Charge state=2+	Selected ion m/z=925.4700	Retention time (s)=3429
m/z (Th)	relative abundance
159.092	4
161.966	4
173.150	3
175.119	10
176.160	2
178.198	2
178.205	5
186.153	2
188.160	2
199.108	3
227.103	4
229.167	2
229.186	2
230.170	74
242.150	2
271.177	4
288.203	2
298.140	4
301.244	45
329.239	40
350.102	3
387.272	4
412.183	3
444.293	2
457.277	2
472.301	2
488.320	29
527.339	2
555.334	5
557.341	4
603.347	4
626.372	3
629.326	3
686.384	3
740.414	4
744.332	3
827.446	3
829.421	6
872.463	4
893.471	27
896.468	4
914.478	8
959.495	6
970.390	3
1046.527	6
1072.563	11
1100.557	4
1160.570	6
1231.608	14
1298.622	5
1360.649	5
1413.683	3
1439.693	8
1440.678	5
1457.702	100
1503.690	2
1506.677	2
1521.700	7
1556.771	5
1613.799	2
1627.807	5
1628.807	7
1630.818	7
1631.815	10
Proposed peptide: [TMT6plex]-VPEANSSWM[Oxidation]DTVIR - firm, 99%
PTMs: a TMT 6/10/11-plex tag on the N-terminus and oxidation on M9
Chemical formula: C77[13C]4H129N20[15N]O26S
Cleavages seen: 12 of 13
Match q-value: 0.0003
Protein match: Dihydrolipoyllysine-residue acetyltransferase component of pyruvate dehydrogenase complex, mitochondrial (Dlat, Q8BMF4)
Location: 486-499
Taxon: Mus musculus
Precursor neutral mass: 1848.925 Da
Stretches of unproven order: P2-E3
Peak annotations: immonium W 159.092, y1 175.119, intact tag 230.170, y2-NH3 271.177, y2 288.203, internal-PEA 298.140, a1 301.244, b1 329.239, y3 387.272, internal-PEAN 412.183, y4 488.320, a3 527.339, b3 555.334, y5 603.347, b4 626.372, y6-CH4SO 686.384, b5 740.414, b6 827.446, y7-CH4SO 872.463, parent-CH4SO(2+) 893.471, b7-H2O 896.468, b7 914.478, y8-CH4SO 959.495, y9-CH4SO 1046.527, a8 1072.563, b8 1100.557, y10-CH4SO 1160.570, y11-CH4SO 1231.608, b10-CH4SO 1298.622, y12-CH4SO 1360.649, y13-CH4SO 1457.702, y13-H2O 1503.690, y13 1521.700

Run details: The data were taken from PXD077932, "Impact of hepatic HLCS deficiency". Species of origin: Mus musculus. The sample: run type: fraction series; material: liver; genotype: Hlcs floxed; time: 24 h fasted; tmt mix: eGFP-injected control and iCre-injected Hlcs liver knockout; fraction: 15. Proteolysis was carried out with trypsin. The fragmentation method was HCD, and the measurements were made on Orbitrap Fusion Lumos.